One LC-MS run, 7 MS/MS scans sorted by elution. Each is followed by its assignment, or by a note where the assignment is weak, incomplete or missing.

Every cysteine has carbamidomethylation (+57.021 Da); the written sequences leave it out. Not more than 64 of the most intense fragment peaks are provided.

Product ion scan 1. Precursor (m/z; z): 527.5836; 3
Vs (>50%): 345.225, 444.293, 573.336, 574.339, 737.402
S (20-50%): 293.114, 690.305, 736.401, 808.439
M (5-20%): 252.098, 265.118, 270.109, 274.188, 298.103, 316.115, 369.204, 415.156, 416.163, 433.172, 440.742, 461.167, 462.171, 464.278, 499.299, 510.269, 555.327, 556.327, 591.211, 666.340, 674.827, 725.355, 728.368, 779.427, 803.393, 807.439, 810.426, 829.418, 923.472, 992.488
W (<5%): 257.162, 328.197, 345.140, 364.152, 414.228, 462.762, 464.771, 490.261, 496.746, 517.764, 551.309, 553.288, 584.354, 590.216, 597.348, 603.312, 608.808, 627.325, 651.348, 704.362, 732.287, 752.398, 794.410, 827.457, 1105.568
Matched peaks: 490.261 is y4 | 496.746 is y8 2+ | 553.288 is y9 2+ | 608.808 is y10-NH3 2+ | 627.325 is y5 | 674.827 is y11 2+ | 725.355 is y12 2+ | 728.368 is y6 | 829.418 is y7 | 992.488 is y8 | 1105.568 is y9
Sequences that fit:
- MTDQLYTTHDISR (probable, 90%)
Intensity explained: 7%
Species: Myxococcus xanthus
Measured neutral mass: 1579.729 Da

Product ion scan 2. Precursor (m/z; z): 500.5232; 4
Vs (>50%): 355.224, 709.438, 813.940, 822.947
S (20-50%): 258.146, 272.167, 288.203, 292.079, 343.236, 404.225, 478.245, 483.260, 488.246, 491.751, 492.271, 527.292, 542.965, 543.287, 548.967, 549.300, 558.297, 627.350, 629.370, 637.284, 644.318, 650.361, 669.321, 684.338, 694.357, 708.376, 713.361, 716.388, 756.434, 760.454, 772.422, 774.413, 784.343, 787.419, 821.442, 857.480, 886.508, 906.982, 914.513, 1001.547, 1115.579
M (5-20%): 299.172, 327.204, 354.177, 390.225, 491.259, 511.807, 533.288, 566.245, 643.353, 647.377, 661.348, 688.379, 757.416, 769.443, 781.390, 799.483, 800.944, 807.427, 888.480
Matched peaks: 258.146 is y3 | 299.172 is internal LGQ | 404.225 is b7 2+ | 488.246 is b9-NH3 2+ | 527.292 is y6 | 548.967 is b15 3+ | 549.300 is b15 3+ iso1 | 688.379 is b12 2+ | 694.357 is b6 | 772.422 is b14 2+ | 807.427 is b7 | 813.940 is b15-H2O 2+ | 822.947 is b15 2+ | 906.982 is b17 2+
Sequences that fit:
- VHKDDVLGQLNRPATPAAP (favoured, 65%)
Measured neutral mass: 1998.064 Da

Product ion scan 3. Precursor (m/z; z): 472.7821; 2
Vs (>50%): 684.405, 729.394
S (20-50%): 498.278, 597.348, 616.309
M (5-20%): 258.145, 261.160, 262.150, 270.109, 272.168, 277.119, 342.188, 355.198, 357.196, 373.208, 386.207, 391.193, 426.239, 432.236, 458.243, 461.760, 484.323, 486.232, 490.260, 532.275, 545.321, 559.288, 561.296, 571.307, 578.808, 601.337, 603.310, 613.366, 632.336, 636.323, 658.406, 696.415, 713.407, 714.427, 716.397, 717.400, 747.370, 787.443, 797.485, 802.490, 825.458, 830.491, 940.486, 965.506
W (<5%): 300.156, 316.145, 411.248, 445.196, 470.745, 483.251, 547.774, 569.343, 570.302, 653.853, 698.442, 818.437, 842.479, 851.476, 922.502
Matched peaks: 261.160 is b2 | 272.168 is y2 | 484.323 is y4 | 613.366 is y5 | 684.405 is y6 | 797.485 is y7
Sequences that fit:
- FIAEVIRP (secure, 99%)
Intensity explained: 20%
Species: Myxococcus xanthus
Measured neutral mass: 943.550 Da

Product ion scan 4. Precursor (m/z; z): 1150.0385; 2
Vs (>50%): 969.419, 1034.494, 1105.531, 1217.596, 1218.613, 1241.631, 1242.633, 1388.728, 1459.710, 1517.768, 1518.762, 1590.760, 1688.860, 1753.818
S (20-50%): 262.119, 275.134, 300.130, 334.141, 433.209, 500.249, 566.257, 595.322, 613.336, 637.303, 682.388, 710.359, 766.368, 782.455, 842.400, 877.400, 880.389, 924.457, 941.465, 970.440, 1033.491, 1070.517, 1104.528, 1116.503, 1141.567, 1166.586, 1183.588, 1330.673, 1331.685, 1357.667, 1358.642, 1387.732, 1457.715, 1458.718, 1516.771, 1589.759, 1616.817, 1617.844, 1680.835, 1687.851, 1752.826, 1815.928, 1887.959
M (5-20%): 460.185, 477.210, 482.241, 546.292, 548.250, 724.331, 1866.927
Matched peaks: 275.134 is y3 | 300.130 is b4 | 482.241 is b6-H2O | 500.249 is b6 | 548.250 is y6-H2O | 566.257 is y6 | 595.322 is b7-H2O | 613.336 is b7 | 637.303 is y7 | 710.359 is b8-NH3 | 724.331 is y8 | 842.400 is b9 | 924.457 is b10-NH3 | 941.465 is b10 | 969.419 is y11 | 1070.517 is b11 | 1116.503 is y12 | 1166.586 is b12-NH3 | 1183.588 is b12 | 1330.673 is b13 | 1331.685 is b13 iso1 | 1358.642 is y14 | 1457.715 is y15
Sequences that fit:
- GGGQSLLNDVELFSGTSAGSFNAA (probable, 90%)
Intensity explained: 27%
Species: Myxococcus xanthus
Measured neutral mass: 2298.062 Da

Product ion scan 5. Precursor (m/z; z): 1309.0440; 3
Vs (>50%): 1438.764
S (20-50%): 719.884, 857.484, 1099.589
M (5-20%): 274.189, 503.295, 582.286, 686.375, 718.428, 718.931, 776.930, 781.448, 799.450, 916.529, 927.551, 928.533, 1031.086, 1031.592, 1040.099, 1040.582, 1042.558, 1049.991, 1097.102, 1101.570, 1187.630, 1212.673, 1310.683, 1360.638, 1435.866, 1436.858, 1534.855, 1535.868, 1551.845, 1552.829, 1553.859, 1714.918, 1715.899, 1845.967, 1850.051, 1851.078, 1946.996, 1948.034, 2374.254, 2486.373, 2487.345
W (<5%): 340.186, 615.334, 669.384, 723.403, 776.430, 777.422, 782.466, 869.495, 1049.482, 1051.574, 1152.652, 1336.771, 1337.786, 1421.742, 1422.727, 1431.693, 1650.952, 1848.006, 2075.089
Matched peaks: 274.189 is y2 | 340.186 is internal LPE | 503.295 is y4 | 582.286 is internal PELGNA | 615.334 is b6 | 669.384 is b13 2+ | 686.375 is b7 | 718.931 is b14 2+ | 719.884 is y14 2+ | 776.430 is y15 2+ | 776.930 is y15 2+ iso1 | 781.448 is b8-H2O | 799.450 is b8 | 857.484 is y8 | 869.495 is b17 2+ | 927.551 is b9 | 928.533 is y9 | 1031.592 is b20-H2O 2+ | 1040.582 is b20 2+ | 1042.558 is y10 | 1097.102 is b21-H2O 2+ | 1099.589 is y11 | 1187.630 is b22 2+ | 1212.673 is y12 | 1337.786 is b13 | 1421.742 is y14-NH3 | 1436.858 is b14 | 1438.764 is y14 | 1551.845 is y15 | 1650.952 is b16 | 1714.918 is y16 | 1845.967 is y17 | 1848.006 is y35-H2O 2+ | 1851.078 is b18 | 1946.996 is y18 | 2075.089 is y19 | 2374.254 is b22 | 2487.345 is b23
Sequences that fit:
- VLTATEALKPQ(deam)ALVVDSIQTMYLPELGNAPGSITQVR (uncertain, 50%)
- VLTATEALKPQALVVDSIQTMYLPELGNAPGSITQVR via the M+1 peak (outside chance, 30%)
Measured neutral mass: 3924.110 Da

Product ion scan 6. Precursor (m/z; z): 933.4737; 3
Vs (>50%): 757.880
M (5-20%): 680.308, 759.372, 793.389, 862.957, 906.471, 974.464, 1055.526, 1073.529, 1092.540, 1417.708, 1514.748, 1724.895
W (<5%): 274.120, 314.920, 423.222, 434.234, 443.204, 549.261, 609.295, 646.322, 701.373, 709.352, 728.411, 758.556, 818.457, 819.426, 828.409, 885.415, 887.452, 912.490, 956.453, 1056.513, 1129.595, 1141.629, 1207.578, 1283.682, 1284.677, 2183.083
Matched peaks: 274.120 is b2 | 423.222 is internal PPLD | 434.234 is y4 | 549.261 is y5 | 646.322 is b6 | 680.308 is y6 | 709.352 is y13 2+ | 757.880 is y14 2+ | 793.389 is y7 | 862.957 is y16 2+ | 885.415 is b9-H2O | 906.471 is y8 | 912.490 is y17 2+ | 956.453 is b10-H2O | 974.464 is b10 | 1055.526 is b11-H2O | 1073.529 is b11 | 1092.540 is y10 | 1207.578 is y11 | 1283.682 is b13 | 1284.677 is b13 iso1 | 1417.708 is y13 | 1514.748 is y14 | 1724.895 is y16
Sequences that fit:
- SWASTLEAGAVPLPPLDGELLMDTASR via the M+1 peak (secure, 99%)
Intensity explained: 83%
Species: Myxococcus xanthus
Measured neutral mass: 2797.399 Da (M+1 peak)

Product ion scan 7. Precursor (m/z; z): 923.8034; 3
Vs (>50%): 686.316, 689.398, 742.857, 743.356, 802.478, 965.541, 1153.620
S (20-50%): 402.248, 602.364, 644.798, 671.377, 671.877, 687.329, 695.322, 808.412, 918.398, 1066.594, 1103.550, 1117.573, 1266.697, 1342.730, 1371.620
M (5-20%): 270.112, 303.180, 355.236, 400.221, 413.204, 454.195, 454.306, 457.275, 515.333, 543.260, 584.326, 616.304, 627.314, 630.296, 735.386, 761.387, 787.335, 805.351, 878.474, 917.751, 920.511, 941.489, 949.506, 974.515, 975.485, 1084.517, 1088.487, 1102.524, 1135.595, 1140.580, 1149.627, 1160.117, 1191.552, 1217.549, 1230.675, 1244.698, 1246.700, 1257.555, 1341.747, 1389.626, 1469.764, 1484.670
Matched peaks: 303.180 is y2 | 400.221 is b5 | 402.248 is y3 | 413.204 is internal PTVD | 515.333 is y4 | 602.364 is y5 | 627.314 is b8-H2O | 671.377 is y6-H2O | 689.398 is y6 | 787.335 is b9-H2O | 802.478 is y7 | 805.351 is b9 | 965.541 is y8 | 1066.594 is y9 | 1084.517 is b12-H2O | 1102.524 is b12 | 1153.620 is y10 | 1217.549 is b13 | 1266.697 is y11 | 1371.620 is b15-H2O | 1389.626 is b15
Sequences that fit:
- ALGGTGTSCPTVDATLISTYLSSLVQR via the M+1 peak (probable, 90%)
Intensity explained: 44%
Species: Myxococcus xanthus
Measured neutral mass: 2768.388 Da (M+1 peak)

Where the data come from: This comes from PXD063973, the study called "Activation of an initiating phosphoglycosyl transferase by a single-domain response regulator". Source species: Myxococcus xanthus DK 1622. Sample conditions: strain: DK1622 background; material: cells. The digest was prepared with trypsin. Mass spectrometer Orbitrap Exploris 480, fragmentation HCD.